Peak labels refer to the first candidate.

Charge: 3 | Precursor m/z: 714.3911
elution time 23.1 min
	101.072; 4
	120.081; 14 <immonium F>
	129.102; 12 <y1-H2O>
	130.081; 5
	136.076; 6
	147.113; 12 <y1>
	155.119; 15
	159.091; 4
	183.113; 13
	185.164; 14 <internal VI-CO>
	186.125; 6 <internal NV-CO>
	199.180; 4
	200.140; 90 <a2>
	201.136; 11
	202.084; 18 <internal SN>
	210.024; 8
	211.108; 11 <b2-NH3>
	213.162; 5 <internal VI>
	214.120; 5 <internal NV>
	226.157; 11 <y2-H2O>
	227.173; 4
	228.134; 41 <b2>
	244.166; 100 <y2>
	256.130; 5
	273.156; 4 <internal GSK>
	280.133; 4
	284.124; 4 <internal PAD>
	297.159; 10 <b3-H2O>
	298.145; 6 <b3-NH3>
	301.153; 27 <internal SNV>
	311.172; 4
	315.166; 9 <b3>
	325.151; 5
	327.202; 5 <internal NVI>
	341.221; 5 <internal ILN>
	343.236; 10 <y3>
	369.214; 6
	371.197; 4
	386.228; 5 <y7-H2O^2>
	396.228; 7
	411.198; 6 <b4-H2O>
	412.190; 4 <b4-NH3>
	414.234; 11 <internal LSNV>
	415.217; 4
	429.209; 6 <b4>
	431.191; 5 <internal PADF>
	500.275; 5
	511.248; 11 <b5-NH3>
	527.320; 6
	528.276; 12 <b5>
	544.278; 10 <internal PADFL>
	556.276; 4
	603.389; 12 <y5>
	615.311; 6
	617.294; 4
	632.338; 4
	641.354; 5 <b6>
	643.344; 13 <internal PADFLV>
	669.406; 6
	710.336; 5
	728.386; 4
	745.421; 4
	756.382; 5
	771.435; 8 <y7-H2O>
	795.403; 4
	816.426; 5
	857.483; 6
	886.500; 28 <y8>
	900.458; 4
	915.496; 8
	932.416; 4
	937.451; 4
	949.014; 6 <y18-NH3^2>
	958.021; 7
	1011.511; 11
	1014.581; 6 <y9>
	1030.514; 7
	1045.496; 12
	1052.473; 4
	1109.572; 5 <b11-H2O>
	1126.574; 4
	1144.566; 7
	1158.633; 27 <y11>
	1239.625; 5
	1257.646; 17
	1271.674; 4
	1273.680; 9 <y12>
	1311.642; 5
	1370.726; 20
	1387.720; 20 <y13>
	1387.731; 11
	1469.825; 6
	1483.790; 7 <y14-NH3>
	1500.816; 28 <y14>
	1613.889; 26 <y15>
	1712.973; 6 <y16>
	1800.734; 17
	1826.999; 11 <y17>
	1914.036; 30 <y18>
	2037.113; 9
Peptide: NLSNVILNDGSKPADFLVPK
Estimated confidence: near certain
Monoisotopic mass: 2140.1528 Da; Matched intensity: 68%; Bonds covered: 14 of 19

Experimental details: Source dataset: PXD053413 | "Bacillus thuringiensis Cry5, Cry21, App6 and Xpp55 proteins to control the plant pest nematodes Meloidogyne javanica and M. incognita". The sample under study is from Bacillus thuringiensis. Digestion was done with trypsin. Instrument = TripleTOF 6600.